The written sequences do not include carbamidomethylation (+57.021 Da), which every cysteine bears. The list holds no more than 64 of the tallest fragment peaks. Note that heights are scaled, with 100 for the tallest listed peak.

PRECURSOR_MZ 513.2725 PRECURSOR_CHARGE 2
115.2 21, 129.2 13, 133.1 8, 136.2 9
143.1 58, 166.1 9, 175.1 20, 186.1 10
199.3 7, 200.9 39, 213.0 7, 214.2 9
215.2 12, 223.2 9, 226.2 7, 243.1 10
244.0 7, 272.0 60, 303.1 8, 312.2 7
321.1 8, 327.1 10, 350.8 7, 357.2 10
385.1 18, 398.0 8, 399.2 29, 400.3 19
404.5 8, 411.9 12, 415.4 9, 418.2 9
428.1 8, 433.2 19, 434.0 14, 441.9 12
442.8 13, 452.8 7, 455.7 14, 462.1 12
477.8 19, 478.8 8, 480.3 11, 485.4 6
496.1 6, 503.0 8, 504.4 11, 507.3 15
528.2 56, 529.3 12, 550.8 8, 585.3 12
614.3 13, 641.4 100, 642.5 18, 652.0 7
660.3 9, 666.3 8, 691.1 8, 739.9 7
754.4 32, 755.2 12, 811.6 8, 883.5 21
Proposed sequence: AAEILESHR
Confidence in the match: very high
Formula: C43H72N14O15
Precursor mass error: +0.3 ppm
Intensity explained: 53%
Backbone bonds with an ion: 8 of 8
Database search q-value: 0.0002
Observed mass: 1024.530 Da
Peak labels: a2+ = 115.2; b2+ = 143.1; y1+ = 175.1; b3+ = 272.0; y2+ = 312.2; y5++ = 321.1; a4+ = 357.2; b4+ = 385.1; y3+ = 399.2; y8++ = 477.8; b5-H2O+ = 480.3; parent-H2O++ = 504.4; y4+ = 528.2; y4+ iso1 = 529.3; y5+ = 641.4; y5+ iso1 = 642.5; y6+ = 754.4; y6+ iso1 = 755.2; y7+ = 883.5

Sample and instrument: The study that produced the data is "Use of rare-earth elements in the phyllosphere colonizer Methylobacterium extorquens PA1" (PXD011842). Biological source: Methylorubrum extorquens PA1. Recorded for this sample: strain: PA1; material: bacterial cells. enzyme=trypsin. These are HCD spectra acquired on Orbitrap Fusion. MS2 resolution: low (0.5 m/z tolerance).